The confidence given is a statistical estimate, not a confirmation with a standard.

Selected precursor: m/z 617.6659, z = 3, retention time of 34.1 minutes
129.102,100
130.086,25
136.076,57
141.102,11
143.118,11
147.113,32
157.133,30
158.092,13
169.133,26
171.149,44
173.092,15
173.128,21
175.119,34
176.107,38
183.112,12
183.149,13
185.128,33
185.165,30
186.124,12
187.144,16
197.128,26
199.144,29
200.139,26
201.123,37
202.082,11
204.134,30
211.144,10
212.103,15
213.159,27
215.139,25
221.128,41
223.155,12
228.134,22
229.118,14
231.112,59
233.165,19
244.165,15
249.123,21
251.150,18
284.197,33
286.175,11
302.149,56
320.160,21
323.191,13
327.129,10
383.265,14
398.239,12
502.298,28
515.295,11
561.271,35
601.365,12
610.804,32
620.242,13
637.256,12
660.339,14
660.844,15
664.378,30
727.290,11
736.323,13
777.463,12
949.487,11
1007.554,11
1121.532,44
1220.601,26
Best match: FTALVVVGDGN[Ammonia-loss]GHVGAGLGK 70%
Assignments:
129.102,100 = y1-H2O+
130.086,25 = y1-NH3+
136.076,57 = ?
141.102,11 = ?
143.118,11 = ?
147.113,32 = y1+
157.133,30 = ?
158.092,13 = ?
169.133,26 = ?
171.149,44 = ?
173.092,15 = ?
173.128,21 = ?
175.119,34 = ?
176.107,38 = ?
183.112,12 = ?
183.149,13 = ?
185.128,33 = ?
185.165,30 = ?
186.124,12 = y2-H2O+
187.144,16 = ?
197.128,26 = ?
199.144,29 = ?
200.139,26 = ?
201.123,37 = ?
202.082,11 = ?
204.134,30 = y2+
211.144,10 = ?
212.103,15 = ?
213.159,27 = ?
215.139,25 = ?
221.128,41 = a2+
223.155,12 = ?
228.134,22 = internal VGA
229.118,14 = ?
231.112,59 = b2-H2O+
233.165,19 = ?
244.165,15 = ?
249.123,21 = b2+
251.150,18 = ?
284.197,33 = internal ALV
286.175,11 = internal TAL
302.149,56 = b3-H2O+
320.160,21 = b3+
323.191,13 = ?
327.129,10 = ?
383.265,14 = internal ALVV
398.239,12 = ?
502.298,28 = y6+
515.295,11 = ?
561.271,35 = y13++
601.365,12 = y7+
610.804,32 = y14++
620.242,13 = ?
637.256,12 = ?
660.339,14 = y15++
660.844,15 = y15++ M+1
664.378,30 = ?
727.290,11 = ?
736.323,13 = ?
777.463,12 = ?
949.487,11 = y11+
1007.554,11 = ?
1121.532,44 = y13+
1220.601,26 = y14+

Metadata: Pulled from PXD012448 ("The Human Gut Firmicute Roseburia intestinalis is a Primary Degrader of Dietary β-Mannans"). Derived from Roseburia intestinalis L1-82. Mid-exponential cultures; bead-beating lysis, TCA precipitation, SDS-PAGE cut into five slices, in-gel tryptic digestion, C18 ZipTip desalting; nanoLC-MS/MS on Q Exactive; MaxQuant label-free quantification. The sample: strain: L1-82; genome: PRJNA30005; medium: YCFA with 0.5% glucose; time: mid-exponential phase. Protease used: trypsin. The instrument in this experiment was Q Exactive; ions were fragmented by HCD.